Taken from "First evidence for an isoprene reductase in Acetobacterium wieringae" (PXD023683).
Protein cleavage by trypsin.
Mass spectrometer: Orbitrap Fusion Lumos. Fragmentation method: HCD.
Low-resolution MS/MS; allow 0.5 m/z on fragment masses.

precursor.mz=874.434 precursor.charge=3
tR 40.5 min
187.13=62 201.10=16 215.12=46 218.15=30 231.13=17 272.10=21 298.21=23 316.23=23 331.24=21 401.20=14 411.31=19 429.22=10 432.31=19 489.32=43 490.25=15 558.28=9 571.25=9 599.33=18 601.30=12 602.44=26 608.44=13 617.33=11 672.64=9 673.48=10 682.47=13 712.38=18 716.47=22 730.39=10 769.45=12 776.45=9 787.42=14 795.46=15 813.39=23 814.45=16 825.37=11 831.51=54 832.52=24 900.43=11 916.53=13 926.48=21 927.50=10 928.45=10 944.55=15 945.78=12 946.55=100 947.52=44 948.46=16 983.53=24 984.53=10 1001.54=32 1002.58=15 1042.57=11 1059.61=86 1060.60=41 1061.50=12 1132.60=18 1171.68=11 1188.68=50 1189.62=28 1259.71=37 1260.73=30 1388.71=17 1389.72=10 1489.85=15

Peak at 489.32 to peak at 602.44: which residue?
gap=113.12; residue=leucine or isoleucine (L/I); residue mass=113.08

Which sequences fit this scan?
TLTIEDTGIGMTEAELDDNLGTIAK (0.99)

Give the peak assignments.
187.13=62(a2) 201.10=16(?) 215.12=46(b2) 218.15=30(y2) 231.13=17(?) 272.10=21(?) 298.21=23(b3-18) 316.23=23(b3) 331.24=21(y3) 401.20=14(?) 411.31=19(b4-18) 429.22=10(b4) 432.31=19(y4) 489.32=43(y5) 490.25=15(y5 isotope) 558.28=9(b5) 571.25=9(?) 599.33=18(?) 601.30=12(?) 602.44=26(y6) 608.44=13(b12-18^2+) 617.33=11(b12^2+) 672.64=9(?) 673.48=10(b6) 682.47=13(?) 712.38=18(?) 716.47=22(y7) 730.39=10(?) 769.45=12(?) 776.45=9(?) 787.42=14(?) 795.46=15(?) 813.39=23(?) 814.45=16(?) 825.37=11(?) 831.51=54(y8) 832.52=24(y8 isotope) 900.43=11(?) 916.53=13(a9) 926.48=21(b9-18) 927.50=10(b9-18 isotope) 928.45=10(?) 944.55=15(b9) 945.78=12(?) 946.55=100(y9) 947.52=44(y9 isotope) 948.46=16(?) 983.53=24(b10-18) 984.53=10(b10-18 isotope) 1001.54=32(b10) 1002.58=15(b10 isotope) 1042.57=11(y10-17) 1059.61=86(y10) 1060.60=41(y10 isotope) 1061.50=12(?) 1132.60=18(b11) 1171.68=11(?) 1188.68=50(y11) 1189.62=28(y11 isotope) 1259.71=37(y12) 1260.73=30(?) 1388.71=17(y13) 1389.72=10(y13 isotope) 1489.85=15(y14)

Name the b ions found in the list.
b2, b3, b4, b5, b6, b9, b10, b11 and b12.